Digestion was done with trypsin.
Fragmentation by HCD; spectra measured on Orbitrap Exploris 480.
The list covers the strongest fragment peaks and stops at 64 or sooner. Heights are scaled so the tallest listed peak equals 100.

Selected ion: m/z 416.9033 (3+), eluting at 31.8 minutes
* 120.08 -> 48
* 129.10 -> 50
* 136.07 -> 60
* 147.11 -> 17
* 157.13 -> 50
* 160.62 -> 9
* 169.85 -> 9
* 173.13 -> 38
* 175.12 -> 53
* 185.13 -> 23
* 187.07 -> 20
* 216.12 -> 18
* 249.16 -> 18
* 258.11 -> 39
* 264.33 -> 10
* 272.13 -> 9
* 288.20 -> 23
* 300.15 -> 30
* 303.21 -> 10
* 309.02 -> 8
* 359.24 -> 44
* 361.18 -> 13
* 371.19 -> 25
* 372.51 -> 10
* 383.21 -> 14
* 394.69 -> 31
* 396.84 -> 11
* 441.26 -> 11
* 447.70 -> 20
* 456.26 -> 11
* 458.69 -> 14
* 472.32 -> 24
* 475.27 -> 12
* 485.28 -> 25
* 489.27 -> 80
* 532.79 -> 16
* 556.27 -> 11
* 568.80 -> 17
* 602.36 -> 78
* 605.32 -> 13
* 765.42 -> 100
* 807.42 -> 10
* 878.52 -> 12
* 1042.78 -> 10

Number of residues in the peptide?
Number of residues: 11.

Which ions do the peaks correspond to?
y(6) (765.42), y(4) (489.27), y(5) (602.36), imm Y (136.07), a(2) (157.13), y(1)-H2O (129.10), ADA internal (258.11), b(3) (300.15), b(4) (371.19), b(2) (185.13), AD internal (187.07), y(1) (147.11), y(9)²⁺ (532.79), y(6)²⁺ (383.21), y(8)²⁺ (475.27), y(2) (303.21), DR internal (272.13)

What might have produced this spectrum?
LADALYIADRK [confident, 99%]